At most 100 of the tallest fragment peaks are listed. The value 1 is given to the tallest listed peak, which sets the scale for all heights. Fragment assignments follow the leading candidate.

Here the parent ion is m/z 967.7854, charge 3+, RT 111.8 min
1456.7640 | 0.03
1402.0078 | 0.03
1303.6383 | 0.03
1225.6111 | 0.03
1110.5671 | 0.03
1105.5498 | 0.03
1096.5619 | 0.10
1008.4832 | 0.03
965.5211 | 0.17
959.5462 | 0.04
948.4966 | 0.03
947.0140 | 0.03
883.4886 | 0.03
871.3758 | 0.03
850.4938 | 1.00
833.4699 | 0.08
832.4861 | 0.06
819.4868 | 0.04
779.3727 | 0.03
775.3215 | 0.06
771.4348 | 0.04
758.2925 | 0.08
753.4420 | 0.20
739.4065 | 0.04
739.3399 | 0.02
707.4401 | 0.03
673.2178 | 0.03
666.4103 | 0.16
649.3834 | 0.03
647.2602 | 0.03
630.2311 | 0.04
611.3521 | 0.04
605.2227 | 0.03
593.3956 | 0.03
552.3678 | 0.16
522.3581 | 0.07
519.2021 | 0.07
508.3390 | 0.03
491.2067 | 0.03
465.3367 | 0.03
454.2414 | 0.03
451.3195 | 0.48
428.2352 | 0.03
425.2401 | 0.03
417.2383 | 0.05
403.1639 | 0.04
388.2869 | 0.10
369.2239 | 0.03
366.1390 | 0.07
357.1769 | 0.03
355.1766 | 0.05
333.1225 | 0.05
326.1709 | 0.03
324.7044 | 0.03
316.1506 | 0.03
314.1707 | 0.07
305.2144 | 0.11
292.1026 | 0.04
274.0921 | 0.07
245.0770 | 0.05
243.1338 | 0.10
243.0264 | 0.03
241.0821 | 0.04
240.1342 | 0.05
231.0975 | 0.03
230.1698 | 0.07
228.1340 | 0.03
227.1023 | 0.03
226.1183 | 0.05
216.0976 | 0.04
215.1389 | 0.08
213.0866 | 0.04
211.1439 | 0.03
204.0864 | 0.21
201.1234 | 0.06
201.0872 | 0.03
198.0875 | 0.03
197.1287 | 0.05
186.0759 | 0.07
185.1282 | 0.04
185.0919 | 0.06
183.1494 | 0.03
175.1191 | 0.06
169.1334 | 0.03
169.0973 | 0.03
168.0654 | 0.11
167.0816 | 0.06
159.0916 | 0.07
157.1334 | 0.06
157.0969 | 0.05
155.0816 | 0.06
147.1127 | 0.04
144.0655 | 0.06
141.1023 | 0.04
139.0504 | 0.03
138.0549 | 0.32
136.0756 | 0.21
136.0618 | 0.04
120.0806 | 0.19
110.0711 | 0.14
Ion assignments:
451.3195	y1+
552.3678	y2+
666.4103	y3+
753.4420	y4+
850.4938	y5+
965.5211	y6+
1096.5619	y7+
1225.6111	y8+
333.1225	b3+
519.2021	b4+
647.2602	b5+
775.3215	b7+
649.3834	y3-NH3+
324.7044	y3-H2O++
832.4861	y5-H2O+
833.4699	y5-NH3+
417.2383	y5-NH3++
948.4966	y6-NH3+
630.2311	b5-NH3+
758.2925	b7-NH3+
871.3758	b8-NH3+
491.2067	a4+
157.0969	internal PS-CO
157.1334	internal AI-CO
167.0816	internal PS-H2O
185.0919	internal PS
185.1282	internal AI
198.0875	internal NT-H2O
201.0872	internal EA
213.0866	internal DP
215.1389	internal LE-CO
216.0976	internal NT
243.1338	internal LE
314.1707	internal LEA
316.1506	internal IDS
357.1769	internal GAID
403.1639	internal C(+57.02)LE
159.0916	Imm-W
305.2144	whole tag
Call: MSNWQGAIDSC(+57.02)LEALEMDPSNTK(+304.21) (0.99)
Molecular formula: C115[13C]7H194N30[15N]2O43S3
Theoretical neutral mass: 2900.3315 Da
Precursor mass error: +1.0 ppm
Intensity explained: 53%
Cleavages seen: 12 of 22
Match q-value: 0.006
Precursor neutral mass: 2900.334 Da

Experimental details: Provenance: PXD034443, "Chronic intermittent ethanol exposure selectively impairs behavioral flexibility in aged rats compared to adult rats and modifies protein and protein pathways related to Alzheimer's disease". Sample species: Rattus norvegicus. The sample: material: hippocampus; time: young adult (8 weeks old at start); extract: phosphopeptide enrichment; tmt mix: ethanol gavage and water gavage rats; fraction: 3. Peptides were produced with trypsin as the protease. Data were collected on Q Exactive HF.